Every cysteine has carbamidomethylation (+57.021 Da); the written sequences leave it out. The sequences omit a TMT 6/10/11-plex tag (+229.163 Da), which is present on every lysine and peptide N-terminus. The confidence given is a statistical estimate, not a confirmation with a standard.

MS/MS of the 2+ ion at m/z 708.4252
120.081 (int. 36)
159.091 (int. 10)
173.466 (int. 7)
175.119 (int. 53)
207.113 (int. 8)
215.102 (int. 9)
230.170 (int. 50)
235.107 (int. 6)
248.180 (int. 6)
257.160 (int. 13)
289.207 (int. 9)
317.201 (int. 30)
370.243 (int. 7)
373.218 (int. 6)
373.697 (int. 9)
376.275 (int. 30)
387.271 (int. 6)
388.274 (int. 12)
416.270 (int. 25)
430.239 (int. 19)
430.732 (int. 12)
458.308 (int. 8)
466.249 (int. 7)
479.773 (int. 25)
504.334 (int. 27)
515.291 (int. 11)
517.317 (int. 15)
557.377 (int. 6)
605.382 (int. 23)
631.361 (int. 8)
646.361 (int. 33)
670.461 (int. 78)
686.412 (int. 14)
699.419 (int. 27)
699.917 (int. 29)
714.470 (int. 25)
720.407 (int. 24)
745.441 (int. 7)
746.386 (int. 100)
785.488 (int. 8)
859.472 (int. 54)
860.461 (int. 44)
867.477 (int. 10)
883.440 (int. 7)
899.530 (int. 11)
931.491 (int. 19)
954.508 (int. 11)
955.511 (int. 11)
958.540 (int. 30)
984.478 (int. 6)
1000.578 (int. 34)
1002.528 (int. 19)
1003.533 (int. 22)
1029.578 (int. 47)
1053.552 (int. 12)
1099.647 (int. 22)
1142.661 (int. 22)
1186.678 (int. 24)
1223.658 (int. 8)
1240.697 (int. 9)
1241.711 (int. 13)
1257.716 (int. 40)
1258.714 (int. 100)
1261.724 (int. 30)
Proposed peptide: SVTNDLVALVR [secure, 99%]
Mods: only the fixed ones
Elemental formula: C59[13C]4H111N16[15N]O19
Calculated mass: 1414.8347 Da
Precursor error: +0.8 ppm
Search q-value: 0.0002
Protein: AB hydrolase-1 domain-containing protein (CTHT_0024670, G0S5L4)
Ion assignments:
175.12 → y1
387.27 → y3
458.31 → y4
557.38 → y5
670.46 → y6
785.49 → y7
899.53 → y8
1000.58 → y9
1099.65 → y10
317.20 → b1
416.27 → b2
517.32 → b3
631.36 → b4
746.39 → b5
859.47 → b6
958.54 → b7
1029.58 → b8
1142.66 → b9
257.16 → y2-NH3
370.24 → y3-NH3
289.21 → a1
388.27 → a2
699.42 → precursor-H2O++
699.92 → precursor-NH3++
230.17 → whole tag

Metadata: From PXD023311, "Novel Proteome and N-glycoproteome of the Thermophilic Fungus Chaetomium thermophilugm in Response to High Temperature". Derived from Thermochaetoides thermophila. The study asks how the thermophilic fungus Chaetomium thermophilum adapts to high temperature. Mycelia grown for 3 days at the minimum, optimum and maximum growth temperatures (30, 50 and 55 °C) were compared by TMT-labelled quantitative proteomics and HILIC-enriched N-glycoproteomics. Experimental condition: strain: CGMCC 3.17990; material: mycelium; medium: CCM medium; time: 3 days growth; temperature: 30, 50 and 55 °C mixed in one TMT set; fraction: 15. Enzymatic digestion was performed using trypsin. Fragmentation by HCD; spectra measured on Q Exactive Plus.